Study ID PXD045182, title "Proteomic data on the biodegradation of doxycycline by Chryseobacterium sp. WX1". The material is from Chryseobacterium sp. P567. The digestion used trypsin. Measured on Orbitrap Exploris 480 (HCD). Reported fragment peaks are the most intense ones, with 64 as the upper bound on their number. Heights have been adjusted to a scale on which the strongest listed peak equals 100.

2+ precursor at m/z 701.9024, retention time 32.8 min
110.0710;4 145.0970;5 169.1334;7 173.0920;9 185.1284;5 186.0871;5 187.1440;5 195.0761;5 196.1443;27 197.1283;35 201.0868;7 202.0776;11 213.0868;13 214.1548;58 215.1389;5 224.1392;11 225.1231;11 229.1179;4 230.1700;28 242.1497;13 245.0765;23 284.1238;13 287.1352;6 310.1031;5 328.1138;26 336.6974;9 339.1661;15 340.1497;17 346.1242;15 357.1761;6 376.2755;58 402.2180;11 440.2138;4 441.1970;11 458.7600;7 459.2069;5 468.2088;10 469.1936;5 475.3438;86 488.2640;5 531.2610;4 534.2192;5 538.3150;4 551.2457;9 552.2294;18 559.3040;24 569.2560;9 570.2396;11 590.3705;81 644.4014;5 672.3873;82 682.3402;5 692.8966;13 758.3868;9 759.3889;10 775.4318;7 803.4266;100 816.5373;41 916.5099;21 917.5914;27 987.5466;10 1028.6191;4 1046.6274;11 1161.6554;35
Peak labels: [(376.2755, "y1 +K[TMT6plex]"), (475.3438, "y2 +V"), (590.3705, "y3 +D"), (816.5373, "y5 +LL"), (917.5914, "y6 +T"), (1046.6274, "y7 +E"), (1161.6554, "y8 +D"), (242.1497, "b2 +QI"), (357.1761, "b3 +D"), (1028.6191, "y7-H2O"), (224.1392, "b2-H2O"), (225.1231, "b2-NH3"), (339.1661, "b3-H2O"), (340.1497, "b3-NH3"), (468.2088, "b4-H2O"), (469.1936, "b4-NH3"), (569.2560, "b5-H2O"), (570.2396, "b5-NH3"), (682.3402, "b6-H2O"), (214.1548, "a2"), (692.8966, "parent-H2O++"), (187.1440, "int TL-CO"), (197.1283, "int TL-H2O"), (215.1389, "int TL"), (229.1179, "int ID"), (245.0765, "int DE"), (328.1138, "int DET-H2O"), (346.1242, "int DET"), (459.2069, "int IDET"), (230.1700, "tag ion")]
Leading candidate: QIDETLLDVK[TMT6plex] [99%]
Modified residues: a TMT 6/10/11-plex tag on K10 | Calculated mass: 1401.7918 Da | Precursor mass error: -1.1 ppm | Intensity explained: 58% | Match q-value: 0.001 | Precursor neutral mass: 1401.790 Da | Order taken from the database: Q1-I2